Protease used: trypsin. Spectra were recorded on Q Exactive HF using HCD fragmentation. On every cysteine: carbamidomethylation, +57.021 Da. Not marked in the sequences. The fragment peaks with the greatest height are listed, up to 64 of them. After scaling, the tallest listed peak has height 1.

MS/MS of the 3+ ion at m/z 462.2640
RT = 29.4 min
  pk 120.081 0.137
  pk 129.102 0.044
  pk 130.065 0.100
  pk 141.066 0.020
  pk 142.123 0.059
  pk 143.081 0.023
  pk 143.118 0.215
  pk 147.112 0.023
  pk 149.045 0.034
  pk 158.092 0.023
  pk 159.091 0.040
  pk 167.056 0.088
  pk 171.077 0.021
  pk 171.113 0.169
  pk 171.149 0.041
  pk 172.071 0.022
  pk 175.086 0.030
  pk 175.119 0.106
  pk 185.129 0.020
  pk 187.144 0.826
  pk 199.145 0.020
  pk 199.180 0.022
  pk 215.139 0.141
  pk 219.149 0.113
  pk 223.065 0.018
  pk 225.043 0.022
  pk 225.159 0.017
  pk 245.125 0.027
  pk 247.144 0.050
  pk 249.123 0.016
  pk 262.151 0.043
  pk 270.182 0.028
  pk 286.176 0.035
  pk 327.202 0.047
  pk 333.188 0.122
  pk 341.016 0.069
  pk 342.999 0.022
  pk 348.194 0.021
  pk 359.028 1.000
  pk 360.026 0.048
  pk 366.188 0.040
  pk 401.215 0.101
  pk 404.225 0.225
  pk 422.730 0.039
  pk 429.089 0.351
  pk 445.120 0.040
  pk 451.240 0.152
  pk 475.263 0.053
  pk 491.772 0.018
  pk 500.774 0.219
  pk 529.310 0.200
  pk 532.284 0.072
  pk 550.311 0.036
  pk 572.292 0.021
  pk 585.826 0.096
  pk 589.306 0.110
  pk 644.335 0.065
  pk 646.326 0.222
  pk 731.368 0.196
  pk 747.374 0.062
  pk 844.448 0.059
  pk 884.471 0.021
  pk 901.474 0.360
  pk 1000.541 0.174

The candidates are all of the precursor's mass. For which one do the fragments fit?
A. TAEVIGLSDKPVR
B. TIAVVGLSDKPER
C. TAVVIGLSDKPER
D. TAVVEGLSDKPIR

Option: B; peptide: TIAVVGLSDKPER.

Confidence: 0.99
Interpreted peaks: int AV-CO 143.118 | y1-NH3 158.092 | int AV 171.113 | int VV-CO 171.149 | y1 175.119 | int IA 185.129 | a2 187.144 | int VV 199.145 | b2 215.139 | int AVV 270.182 | b3 286.176 | int AVVG 327.202 | y6^2+ 366.188 | y3 401.215 | y7^2+ 422.730 | y8^2+ 451.240 | y9-H2O^2+ 491.772 | y9^2+ 500.774 | y4 529.310 | y10^2+ 550.311 | y11^2+ 585.826 | y5 644.335 | y6 731.368 | y7 844.448 | y8 901.474 | y9 1000.541